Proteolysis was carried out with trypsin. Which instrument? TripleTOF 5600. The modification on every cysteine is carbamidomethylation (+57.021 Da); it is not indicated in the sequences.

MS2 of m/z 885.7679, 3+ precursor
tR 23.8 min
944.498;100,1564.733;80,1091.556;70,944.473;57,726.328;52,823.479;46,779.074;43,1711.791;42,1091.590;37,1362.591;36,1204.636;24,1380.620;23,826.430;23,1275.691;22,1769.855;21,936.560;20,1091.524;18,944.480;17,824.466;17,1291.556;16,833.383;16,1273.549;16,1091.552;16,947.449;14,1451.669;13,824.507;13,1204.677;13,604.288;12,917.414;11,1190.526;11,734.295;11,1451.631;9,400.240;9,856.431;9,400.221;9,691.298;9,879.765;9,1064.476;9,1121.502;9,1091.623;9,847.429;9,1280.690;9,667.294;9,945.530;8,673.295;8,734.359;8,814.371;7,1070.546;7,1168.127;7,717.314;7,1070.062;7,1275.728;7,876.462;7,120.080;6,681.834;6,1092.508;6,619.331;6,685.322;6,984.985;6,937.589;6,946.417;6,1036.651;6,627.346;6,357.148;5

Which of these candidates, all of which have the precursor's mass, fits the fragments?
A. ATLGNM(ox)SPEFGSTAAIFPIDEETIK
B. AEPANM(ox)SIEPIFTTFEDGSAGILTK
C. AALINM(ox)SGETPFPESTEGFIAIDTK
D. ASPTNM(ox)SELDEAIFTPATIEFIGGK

A
Series b and y, matched ions: 16 for A, 0 for B, 1 for C and 1 for D.

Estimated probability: 99%
Fragment matches: {"y5": 619.331, "y6": 734.359, "y7": 847.429, "y8": 944.498, "y9": 1091.556, "y10": 1204.636, "y11": 1275.691, "b6": 604.288, "b7": 691.298, "b9": 917.414, "b10": 1064.476, "b11": 1121.502, "b14": 1380.620, "b15": 1451.631, "b16": 1564.733, "b17": 1711.791, "y20-NH3^2+": 1091.524, "b7-H2O": 673.295, "b12-H2O": 1190.526, "b13-H2O": 1291.556, "b14-H2O": 1362.591, "precursor-H2O^3+": 879.765, "immonium F": 120.080}